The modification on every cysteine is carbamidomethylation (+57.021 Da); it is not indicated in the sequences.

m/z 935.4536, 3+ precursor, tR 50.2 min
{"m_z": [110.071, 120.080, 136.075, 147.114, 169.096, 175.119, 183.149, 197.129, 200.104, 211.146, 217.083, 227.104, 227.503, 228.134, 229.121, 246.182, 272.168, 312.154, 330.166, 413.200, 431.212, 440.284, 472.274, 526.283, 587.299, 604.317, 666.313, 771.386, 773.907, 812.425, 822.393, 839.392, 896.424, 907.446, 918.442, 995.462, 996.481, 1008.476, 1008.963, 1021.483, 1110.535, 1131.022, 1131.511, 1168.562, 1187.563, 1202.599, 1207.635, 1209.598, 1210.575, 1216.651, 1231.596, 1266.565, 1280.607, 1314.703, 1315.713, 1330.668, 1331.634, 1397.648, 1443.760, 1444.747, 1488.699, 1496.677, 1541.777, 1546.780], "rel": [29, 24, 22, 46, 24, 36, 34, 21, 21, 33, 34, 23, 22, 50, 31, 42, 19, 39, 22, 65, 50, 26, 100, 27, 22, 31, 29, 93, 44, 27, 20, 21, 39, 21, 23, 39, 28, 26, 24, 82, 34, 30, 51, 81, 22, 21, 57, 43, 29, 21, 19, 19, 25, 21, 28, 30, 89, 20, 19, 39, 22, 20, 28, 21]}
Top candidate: DTLTISGTPEVTCVVVDVGHDDPEVK + a sodium ion in place of a proton (+21.982 Da) (site open), 90%
Protein's organism: Bos taurus
Peak labels:
- y1, 147.114
- y2, 246.182
- y4, 472.274
- y5, 587.299
- y7, 839.392
- y8, 896.424
- y9, 995.462
- y11, 1209.598
- y18++, 1008.476
- y21++, 1131.022
- y22++, 1187.563
- b2, 217.083
- b3, 330.166
- b4, 431.212
- b13, 1397.648
- b14, 1496.677
- b3-H2O, 312.154
- b4-H2O, 413.200
- b5-H2O, 526.283
- b8-H2O, 771.386
- H immonium, 110.071

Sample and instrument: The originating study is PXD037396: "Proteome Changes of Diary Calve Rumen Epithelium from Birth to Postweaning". Sample from Bos taurus. Recorded for this sample: strain: Holstein; material: rumen epithelium. Digestion protease: trypsin. Fragmentation: HCD; instrument: Q Exactive HF.